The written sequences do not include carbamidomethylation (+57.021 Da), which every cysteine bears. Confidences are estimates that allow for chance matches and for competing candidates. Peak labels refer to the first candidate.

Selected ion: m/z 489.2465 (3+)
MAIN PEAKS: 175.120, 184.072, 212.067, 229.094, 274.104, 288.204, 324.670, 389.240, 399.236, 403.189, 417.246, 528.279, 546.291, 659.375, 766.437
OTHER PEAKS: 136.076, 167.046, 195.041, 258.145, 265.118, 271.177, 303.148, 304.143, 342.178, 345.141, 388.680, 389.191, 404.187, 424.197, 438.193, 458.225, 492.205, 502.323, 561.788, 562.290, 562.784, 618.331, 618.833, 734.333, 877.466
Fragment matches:
175.12	y1 +R
288.20	y2 +L
417.25	y3 +E
546.29	y4 +E
659.38	y5 +L
562.78	y9++
229.09	b2 +NN
342.18	b3 +L
271.18	y2-NH3
399.24	y3-H2O
528.28	y4-H2O
212.07	b2-NH3
Top candidate: NNLLQAELEELR + an aluminium ion in place of three protons (+23.958 Da) (site open) [probable]
Measured neutral mass: 1464.718 Da

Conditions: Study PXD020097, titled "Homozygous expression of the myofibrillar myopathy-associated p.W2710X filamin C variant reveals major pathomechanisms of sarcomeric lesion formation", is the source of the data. The sample was prepared from Mus musculus. Conditions of this sample: material: soleus muscle fiber sarcoplasm, laser-microdissected; extract: tryptic digest. The protease here was trypsin. The spectra were recorded on Q Exactive.